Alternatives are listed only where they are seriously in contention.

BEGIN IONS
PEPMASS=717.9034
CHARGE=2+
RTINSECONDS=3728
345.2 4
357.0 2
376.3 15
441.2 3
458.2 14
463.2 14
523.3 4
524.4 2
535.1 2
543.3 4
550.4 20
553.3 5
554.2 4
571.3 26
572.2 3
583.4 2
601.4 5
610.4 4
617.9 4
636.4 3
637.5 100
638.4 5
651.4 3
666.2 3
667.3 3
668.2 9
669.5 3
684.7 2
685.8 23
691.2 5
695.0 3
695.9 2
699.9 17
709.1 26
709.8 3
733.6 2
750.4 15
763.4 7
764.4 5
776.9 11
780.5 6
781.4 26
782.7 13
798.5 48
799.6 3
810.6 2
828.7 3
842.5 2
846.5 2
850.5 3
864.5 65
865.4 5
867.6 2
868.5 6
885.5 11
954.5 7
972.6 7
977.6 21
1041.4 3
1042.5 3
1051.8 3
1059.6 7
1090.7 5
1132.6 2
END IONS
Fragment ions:
  376.3 y1
  463.2 y2
  550.4 y3
  637.5 y4
  750.4 y5
  864.5 y6
  977.6 y7
  1090.7 y8
  610.4 y9²⁺
  345.2 b3
  458.2 b4
  571.3 b5
  798.5 b7
  885.5 b8
  972.6 b9
  1059.6 b10
  846.5 y6-H2O
  441.2 b4-NH3
  553.3 b5-H2O
  780.5 b7-H2O
  781.4 b7-NH3
  868.5 b8-NH3
  954.5 b9-H2O
  543.3 a5
  709.1 precursor-H2O²⁺
  572.2 b5 iso1
  638.4 y4 iso1
  799.6 b7 iso1
  865.4 y6 iso1
Candidate sequences:
#1 TNELINISSSK[+229.1629] 99%
Elemental formula: C58[13C]4H108N15[15N]O22
Monoisotopic mass: 1433.7929 Da
Matched intensity: 74%
Backbone bonds with an ion: 9 of 10
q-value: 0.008
Neutral mass: 1433.792 Da
Residues whose order the peaks leave open: T1-N2

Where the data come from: Sample species: Homo sapiens. Conditions of this sample: fraction: 18. The protease used was trypsin. Acquired on Orbitrap Fusion Lumos with CID. Fragment masses are of low resolution, good to about 0.5 m/z.